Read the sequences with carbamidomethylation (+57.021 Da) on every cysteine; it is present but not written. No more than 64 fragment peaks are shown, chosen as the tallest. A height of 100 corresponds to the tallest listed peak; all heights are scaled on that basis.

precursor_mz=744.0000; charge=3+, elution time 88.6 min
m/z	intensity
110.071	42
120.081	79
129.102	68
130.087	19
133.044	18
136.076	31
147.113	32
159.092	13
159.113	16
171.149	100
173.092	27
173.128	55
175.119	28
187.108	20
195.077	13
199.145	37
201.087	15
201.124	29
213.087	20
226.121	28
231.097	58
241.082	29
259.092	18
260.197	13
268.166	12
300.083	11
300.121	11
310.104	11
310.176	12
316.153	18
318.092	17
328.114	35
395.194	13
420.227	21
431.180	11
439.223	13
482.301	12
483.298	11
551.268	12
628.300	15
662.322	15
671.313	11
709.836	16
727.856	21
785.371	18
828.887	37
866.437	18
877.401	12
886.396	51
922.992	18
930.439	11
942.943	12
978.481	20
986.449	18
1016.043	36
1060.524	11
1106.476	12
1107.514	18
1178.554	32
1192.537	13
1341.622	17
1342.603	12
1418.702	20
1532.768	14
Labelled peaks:
147.113 y1
260.197 y2
420.227 y3
1107.514 y8
1178.554 y9
1341.622 y10
671.313 y10++
727.856 y11++
785.371 y12++
828.887 y13++
886.396 y14++
942.943 y15++
986.449 y16++
259.092 b2
129.102 y1-H2O
130.087 y1-NH3
877.401 y14-H2O++
241.082 b2-H2O
328.114 b3-H2O
231.097 a2
300.083 int. DSD-H2O
316.153 int. SLD
318.092 int. DSD
431.180 int. LDSD
133.044 Imm-C(cam)
136.076 Imm-Y
Putative peptide: EESLDSDLYAE[Dehydrated]LRCM[Oxidation]CIK
Assignment confidence: moderate
Runners-up: none in contention
Neutral mass: 2228.978 Da

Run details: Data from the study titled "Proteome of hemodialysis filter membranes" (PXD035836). Sample species: Homo sapiens. The protease here was trypsin. Acquired with HCD fragmentation.